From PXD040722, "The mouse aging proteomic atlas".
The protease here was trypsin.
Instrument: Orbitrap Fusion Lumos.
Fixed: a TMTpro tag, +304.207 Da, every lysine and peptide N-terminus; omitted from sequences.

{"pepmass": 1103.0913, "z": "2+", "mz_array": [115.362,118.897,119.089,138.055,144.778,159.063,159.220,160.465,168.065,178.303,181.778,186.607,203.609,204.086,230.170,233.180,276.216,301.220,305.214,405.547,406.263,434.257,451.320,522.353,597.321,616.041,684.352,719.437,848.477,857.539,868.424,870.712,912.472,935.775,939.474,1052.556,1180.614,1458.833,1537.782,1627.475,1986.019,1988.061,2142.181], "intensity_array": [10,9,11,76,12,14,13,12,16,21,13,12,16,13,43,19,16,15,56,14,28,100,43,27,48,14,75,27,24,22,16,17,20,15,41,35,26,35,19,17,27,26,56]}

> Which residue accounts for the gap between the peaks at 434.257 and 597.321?
Gap: 163.064 | Match: tyrosine (Y) | Residue mass: 163.063

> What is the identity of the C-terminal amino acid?
K (lysine).

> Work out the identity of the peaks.
y1: 451.32
y2: 522.35
y5: 912.47
b1: 434.26
b2: 597.32
b3: 684.35
b6: 939.47
b7: 1052.56
b8: 1180.61
y4-64: 719.44
y5-64: 848.48
a1: 406.26
whole tag: 305.21

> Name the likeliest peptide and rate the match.
- EYSPSALQLENM[+15.9949]AK: 99%

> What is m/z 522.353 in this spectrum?
At m/z 522.353: y2, corresponding to the last 2 residues (AK), charge 1+.

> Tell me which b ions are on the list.
b1, b2, b3, b6, b7 and b8.

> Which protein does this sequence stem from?
FYVE and coiled-coil domain-containing protein 1 (Fyco1, Q8VDC1), residues 327 to 340.